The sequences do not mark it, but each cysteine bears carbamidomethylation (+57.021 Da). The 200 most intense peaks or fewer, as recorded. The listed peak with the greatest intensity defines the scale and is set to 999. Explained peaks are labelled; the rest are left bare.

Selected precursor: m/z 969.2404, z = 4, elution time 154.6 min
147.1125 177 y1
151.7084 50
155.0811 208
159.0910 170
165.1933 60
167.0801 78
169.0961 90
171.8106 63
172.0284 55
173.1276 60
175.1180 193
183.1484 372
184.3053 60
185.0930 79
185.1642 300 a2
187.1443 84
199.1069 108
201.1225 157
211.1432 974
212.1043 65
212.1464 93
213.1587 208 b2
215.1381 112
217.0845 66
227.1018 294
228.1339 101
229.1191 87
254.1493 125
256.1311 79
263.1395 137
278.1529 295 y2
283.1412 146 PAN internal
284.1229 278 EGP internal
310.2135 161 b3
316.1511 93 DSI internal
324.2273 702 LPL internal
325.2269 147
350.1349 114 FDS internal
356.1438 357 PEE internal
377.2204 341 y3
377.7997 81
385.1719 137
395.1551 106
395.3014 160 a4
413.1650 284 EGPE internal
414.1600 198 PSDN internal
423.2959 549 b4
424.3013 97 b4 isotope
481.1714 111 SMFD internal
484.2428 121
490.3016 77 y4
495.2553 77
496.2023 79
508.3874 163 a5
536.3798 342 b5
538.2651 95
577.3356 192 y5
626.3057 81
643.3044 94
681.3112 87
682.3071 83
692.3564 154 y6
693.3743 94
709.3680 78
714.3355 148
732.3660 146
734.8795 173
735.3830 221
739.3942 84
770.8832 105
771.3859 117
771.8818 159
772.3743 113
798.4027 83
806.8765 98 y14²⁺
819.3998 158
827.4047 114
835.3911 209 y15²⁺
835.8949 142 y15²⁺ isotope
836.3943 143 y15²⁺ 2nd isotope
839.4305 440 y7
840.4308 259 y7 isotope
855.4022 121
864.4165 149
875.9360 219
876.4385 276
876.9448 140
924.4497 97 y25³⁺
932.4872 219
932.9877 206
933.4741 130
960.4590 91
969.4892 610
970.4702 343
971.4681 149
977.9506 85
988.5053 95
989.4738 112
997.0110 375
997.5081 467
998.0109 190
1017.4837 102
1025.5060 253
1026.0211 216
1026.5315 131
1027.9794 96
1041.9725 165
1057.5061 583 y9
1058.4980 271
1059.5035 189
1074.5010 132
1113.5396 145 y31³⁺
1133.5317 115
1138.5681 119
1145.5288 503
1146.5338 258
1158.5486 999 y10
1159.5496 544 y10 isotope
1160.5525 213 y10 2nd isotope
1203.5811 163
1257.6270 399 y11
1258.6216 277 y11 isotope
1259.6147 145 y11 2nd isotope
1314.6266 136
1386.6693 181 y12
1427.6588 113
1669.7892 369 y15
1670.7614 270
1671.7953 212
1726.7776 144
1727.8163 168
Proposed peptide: VLPLLPSDNPGIQHQAPANLEGPEEVTSMFDSIVMK
Confidence in the match: 99%
PTMs: none | Precursor mass error: -0.1 ppm | Bonds covered: 18 of 35

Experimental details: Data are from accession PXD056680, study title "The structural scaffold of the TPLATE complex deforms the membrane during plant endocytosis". The analysed material came from Arabidopsis thaliana. The peptides come from proteins digested with trypsin.